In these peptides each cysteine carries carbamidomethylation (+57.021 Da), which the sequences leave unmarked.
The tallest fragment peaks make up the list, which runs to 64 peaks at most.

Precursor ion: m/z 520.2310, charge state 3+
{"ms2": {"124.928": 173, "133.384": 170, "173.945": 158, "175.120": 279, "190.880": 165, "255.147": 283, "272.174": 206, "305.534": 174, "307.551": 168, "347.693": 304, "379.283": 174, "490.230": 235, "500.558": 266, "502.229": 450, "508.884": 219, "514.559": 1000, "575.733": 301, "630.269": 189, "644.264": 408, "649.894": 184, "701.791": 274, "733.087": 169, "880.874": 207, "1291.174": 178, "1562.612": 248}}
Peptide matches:
1. RCLCCDREHPR [very strong, 99%]
PTMs: only the fixed ones; Formula: C59H99N25O19S3; Calculated mass: 1557.6711 Da; Precursor error: +0.0 ppm; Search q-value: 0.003; Organism: Trichoplusia ni; Neutral mass: 1557.671 Da; Residues the ladder does not order: C2-D6, R7-E8
Annotated peaks: {"y1 +R": 175.120, "y2 +P": 272.174, "y5^2+ +REH": 347.693, "y10^2+": 701.791, "b8^2+": 575.733, "b9^2+ +H": 644.264, "y2-NH3": 255.147, "prec-NH3^3+": 514.559}

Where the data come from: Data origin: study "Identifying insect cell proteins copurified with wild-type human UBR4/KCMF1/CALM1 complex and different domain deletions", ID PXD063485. Organism of origin: Trichoplusia ni. For digestion, trypsin was used. Measured on Orbitrap Exploris 480 (HCD).